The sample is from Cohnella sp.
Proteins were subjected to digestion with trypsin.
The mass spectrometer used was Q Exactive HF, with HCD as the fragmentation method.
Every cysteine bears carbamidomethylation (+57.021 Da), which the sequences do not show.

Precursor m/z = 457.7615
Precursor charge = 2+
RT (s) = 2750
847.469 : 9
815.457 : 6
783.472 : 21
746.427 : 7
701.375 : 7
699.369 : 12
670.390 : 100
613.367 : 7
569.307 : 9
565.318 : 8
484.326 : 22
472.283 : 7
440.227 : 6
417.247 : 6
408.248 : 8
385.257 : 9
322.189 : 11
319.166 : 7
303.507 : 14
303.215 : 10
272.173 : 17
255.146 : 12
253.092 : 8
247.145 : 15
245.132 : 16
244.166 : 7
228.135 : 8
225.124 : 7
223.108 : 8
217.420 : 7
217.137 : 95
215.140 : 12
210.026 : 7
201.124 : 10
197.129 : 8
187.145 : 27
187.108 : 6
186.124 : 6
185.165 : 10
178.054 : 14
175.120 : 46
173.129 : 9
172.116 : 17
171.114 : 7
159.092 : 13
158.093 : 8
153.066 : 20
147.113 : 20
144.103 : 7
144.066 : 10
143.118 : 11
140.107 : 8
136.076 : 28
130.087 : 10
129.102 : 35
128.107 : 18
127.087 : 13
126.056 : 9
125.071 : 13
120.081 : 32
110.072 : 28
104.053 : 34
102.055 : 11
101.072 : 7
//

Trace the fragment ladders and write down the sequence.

The precursor appears at m/z 457.7615 with charge 2+; its neutral mass is 913.508 Da.

We read the y series from the C-terminus, starting from water plus a proton (19.018):
y1 175.120: +156.102 = R
y2 272.173: +97.053 = P
y3 385.257: +113.084 = L/I
y4 484.326: +99.069 = V
y5 613.367: +129.041 = E
y6 670.390: +57.023 = G
y7 783.472: +113.082 = L/I
From the last y ion up to MH+: 131.04 = M

MLGEVLPR matches; calculated mass 913.506 Da. The mass differences alone cannot distinguish L from I.

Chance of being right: 0.99
Fragment assignments: 102.055 -> imm(E); 104.053 -> imm(M); 158.093 -> y1-NH3; 175.120 -> y1; 217.137 -> a2; 245.132 -> b2; 255.146 -> y2-NH3; 272.173 -> y2; 385.257 -> y3; 484.326 -> y4; 613.367 -> y5; 670.390 -> y6; 783.472 -> y7